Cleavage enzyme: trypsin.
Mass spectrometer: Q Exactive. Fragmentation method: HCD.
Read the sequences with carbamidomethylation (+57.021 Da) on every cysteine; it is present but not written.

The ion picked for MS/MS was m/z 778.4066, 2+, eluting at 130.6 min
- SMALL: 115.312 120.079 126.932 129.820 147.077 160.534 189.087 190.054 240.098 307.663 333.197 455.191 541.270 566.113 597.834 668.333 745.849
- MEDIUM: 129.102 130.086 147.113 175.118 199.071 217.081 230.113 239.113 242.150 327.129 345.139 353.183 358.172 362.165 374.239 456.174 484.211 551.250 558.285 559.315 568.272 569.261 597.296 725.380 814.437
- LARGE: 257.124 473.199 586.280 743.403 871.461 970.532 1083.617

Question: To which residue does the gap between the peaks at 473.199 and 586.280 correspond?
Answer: Taking the difference yields 113.081, in agreement with leucine or isoleucine (L/I), residue mass 113.084.

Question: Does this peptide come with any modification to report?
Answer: None to report.

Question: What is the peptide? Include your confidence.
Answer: DTQQLVGAPSGQNLK 99%

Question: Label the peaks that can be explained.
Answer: y1-H2O (129.102), y1-NH3 (130.086), y1 (147.113), a2 (189.087), b2-H2O (199.071), b2 (217.081), int. TQ (230.113), int. QL (242.150), int. QQ (257.124), b3-H2O (327.129), b3 (345.139), int. TQQ (358.172), y3 (374.239), b4-H2O (455.191), b4-NH3 (456.174), b4 (473.199), int. PSGQN (484.211), a5 (558.285), y5 (559.315), b5-H2O (568.272), b5-NH3 (569.261), b5 (586.280), int. PSGQNL (597.296), y7 (743.403), y8 (814.437), y9 (871.461), y10 (970.532), y11 (1083.617)

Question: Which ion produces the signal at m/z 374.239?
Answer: The peak at m/z 374.239 is the ion y3, which here means the last 3 residues (NLK), charge 1+.

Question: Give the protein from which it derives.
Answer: Uncharacterized protein (TRIADDRAFT_26650, B3S0W6, Trichoplax adhaerens), residues 391 to 405.